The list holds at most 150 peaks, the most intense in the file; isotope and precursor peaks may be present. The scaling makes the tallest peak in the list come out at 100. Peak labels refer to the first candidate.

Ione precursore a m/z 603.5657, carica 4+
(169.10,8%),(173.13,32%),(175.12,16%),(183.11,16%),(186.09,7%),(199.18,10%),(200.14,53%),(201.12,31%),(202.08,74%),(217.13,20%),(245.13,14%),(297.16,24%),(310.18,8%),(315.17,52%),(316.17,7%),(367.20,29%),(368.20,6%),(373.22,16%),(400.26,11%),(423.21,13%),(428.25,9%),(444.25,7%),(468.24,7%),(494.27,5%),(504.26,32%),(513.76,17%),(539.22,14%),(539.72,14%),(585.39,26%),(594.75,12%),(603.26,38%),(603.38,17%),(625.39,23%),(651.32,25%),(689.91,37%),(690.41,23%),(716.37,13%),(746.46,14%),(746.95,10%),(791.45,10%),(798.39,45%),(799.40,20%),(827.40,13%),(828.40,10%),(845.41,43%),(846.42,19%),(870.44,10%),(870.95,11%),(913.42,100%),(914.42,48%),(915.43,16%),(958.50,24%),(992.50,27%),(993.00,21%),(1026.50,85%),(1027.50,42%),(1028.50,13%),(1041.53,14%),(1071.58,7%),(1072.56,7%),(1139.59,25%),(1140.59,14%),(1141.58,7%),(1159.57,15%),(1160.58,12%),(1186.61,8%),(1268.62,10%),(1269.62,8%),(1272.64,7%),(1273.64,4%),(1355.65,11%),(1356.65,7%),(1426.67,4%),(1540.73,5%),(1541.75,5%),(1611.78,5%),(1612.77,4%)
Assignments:
* 310.18 = y(2)
* 367.20 = y(3)
* 504.26 = y(4)
* 651.32 = y(5)
* 798.39 = y(6)
* 913.42 = y(7)
* 1026.50 = y(8)
* 513.76 = y(8)^2
* 1139.59 = y(9)
* 1540.73 = y(13)
* 1611.78 = y(14)
* 870.44 = y(15)^2
* 992.50 = y(17)^2
* 201.12 = b(2)
* 315.17 = b(3)
* 428.25 = b(4)
* 183.11 = b(2)-H2O
* 297.16 = b(3)-H2O
* 173.13 = a(2)
* 400.26 = a(4)
* 186.09 = internal AN
* 200.14 = internal KA
* 202.08 = internal SN
* 217.13 = internal PF-CO
* 245.13 = internal PF
* 373.22 = internal PFK
* 316.17 = b(3)+i
* 368.20 = y(3)+i
* 799.40 = y(6)+i
* 870.95 = y(15)^2+i
* 914.42 = y(7)+i
* 915.43 = y(7)+2i
* 993.00 = y(17)^2+i
* 1027.50 = y(8)+i
* 1028.50 = y(8)+2i
* 1140.59 = y(9)+i
Plausible peptides:
1. ISNLPFKANASEILDFFHGYK, 0.99
Bond coverage: 14 of 20
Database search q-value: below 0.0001
Species: Mus musculus
Measured neutral mass: 2410.234 Da
Residues the ladder does not order: I1-S2, P5-F6, N9-E12, Y20-K21

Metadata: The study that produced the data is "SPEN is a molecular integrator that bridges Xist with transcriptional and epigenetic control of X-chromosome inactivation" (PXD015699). The sample was obtained from Mus musculus. The peptides come from proteins digested with trypsin. Instrument: Q Exactive HF-X (fragmentation by HCD).